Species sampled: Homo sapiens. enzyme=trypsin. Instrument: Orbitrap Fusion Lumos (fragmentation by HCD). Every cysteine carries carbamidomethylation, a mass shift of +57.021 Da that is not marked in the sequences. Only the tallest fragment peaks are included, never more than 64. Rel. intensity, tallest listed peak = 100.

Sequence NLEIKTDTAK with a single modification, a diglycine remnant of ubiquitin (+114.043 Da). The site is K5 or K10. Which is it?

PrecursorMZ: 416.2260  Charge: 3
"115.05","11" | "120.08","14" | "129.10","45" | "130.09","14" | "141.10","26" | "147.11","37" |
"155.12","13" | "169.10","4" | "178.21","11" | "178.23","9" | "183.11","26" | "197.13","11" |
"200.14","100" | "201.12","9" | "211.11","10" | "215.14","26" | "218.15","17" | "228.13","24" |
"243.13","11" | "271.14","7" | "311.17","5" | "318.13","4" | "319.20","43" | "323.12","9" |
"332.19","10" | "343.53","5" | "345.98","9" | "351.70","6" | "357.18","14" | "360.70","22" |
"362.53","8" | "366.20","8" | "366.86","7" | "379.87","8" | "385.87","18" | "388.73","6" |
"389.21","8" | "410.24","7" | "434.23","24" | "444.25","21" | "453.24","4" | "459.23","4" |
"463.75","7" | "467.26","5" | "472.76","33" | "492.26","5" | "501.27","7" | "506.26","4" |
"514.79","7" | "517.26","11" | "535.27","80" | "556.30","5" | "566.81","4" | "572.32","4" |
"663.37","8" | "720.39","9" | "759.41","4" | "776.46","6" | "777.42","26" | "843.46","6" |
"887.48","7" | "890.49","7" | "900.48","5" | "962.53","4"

The signal assigned to y1 at 147.11, y3 at 319.20 and y5 at 535.27 is compatible with K5 and not with K10. It sits on K5: NLEIK[+114.0429]TDTAK.

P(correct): 0.99
Annotated peaks: 147.11 y1, 218.15 y2, 319.20 y3, 434.23 y4, 535.27 y5, 777.42 y6, 389.21 y6²⁺, 890.49 y7, 566.81 y9²⁺, 228.13 b2, 357.18 b3, 129.10 y1-H2O, 130.09 y1-NH3, 201.12 y2-NH3, 517.26 y5-H2O, 759.41 y6-H2O, 501.27 y8-H2O²⁺, 211.11 b2-NH3, 453.24 b4-NH3, 506.26 b8-H2O²⁺, 200.14 a2, 215.14 internal-LE-CO, 243.13 internal-LE, 318.13 internal-TDT